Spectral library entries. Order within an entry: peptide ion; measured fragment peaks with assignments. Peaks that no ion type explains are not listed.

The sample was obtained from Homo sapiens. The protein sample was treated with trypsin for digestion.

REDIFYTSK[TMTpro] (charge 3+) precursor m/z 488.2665
112.087 3 immonium R-NH3
120.081 58 immonium F
136.076 100 immonium Y
269.124 2 b2-NH3
286.151 4 b2
305.214 5 whole tag
384.151 12 b3-NH3
401.178 76 b3
451.320 24 y1
486.267 3 a4
514.262 35 b4
520.341 2 y2-H2O
538.352 26 y2
633.336 25 a5
639.399 9 y3
644.303 2 b5-NH3
661.331 29 b5
796.399 13 a6
824.393 4 b6
ID confidence: secure, 99%

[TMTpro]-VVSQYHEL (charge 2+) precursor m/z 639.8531
101.071 4 immonium Q
110.072 100 immonium H
136.076 29 immonium Y
216.098 2 int SQ
239.114 5 int HE-CO
243.134 5 y2-H2O
249.098 5 int HE-H2O
267.109 11 int HE
273.135 5 int YH-CO
301.130 7 int YH
305.215 5 whole tag
376.288 6 a1
398.203 9 y3
404.283 25 b1
430.172 3 int YHE
503.351 19 b2
509.786 2 b6++
572.373 6 b3-H2O
590.383 12 b3
690.447 6 a4
700.432 9 b4-H2O
718.442 34 b4
853.510 10 a5
881.506 19 b5
ID confidence: secure, 99%